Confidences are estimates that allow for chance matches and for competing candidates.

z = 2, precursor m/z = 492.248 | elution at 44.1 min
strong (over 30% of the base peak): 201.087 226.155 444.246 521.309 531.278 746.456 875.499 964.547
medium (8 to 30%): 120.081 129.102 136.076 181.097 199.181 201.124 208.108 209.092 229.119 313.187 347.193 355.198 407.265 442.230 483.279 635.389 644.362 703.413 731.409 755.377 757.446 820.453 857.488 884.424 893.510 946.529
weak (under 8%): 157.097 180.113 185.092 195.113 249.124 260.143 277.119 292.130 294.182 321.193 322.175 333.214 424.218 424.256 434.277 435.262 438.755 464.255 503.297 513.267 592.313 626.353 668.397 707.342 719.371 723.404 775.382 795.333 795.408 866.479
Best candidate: VEYQMKSV (good)
PTMs: none; Intensity explained: 10%; Protein match: Protein SON (SON, P18583); Position in protein: 268-275; Organism: Homo sapiens; Order not fixed by the main ion series: K6-V8
Labelled peaks: 333.214 is y3, 464.255 is y4, 592.313 is y5, 755.377 is y6, 884.424 is y7, 229.119 is b2, 201.124 is a2, 136.076 is imm. Y
Probably mixed in: QPLLSPKEA (2+), giving 347.193 is y3, 444.246 is y4, 531.278 is y5, 644.362 is y6, 757.446 is y7, 893.510 is b8

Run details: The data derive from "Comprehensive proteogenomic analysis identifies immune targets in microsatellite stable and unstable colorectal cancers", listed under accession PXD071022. Species sampled: Homo sapiens. Recorded for this sample: material: primary tumor tissue (large intestine); clinical group: mucinous adenocarcinoma; extract: HLA class I peptides (W6/32 immunoprecipitation). Enzyme: none (no digestion step). Acquisition was done on Orbitrap Ascend.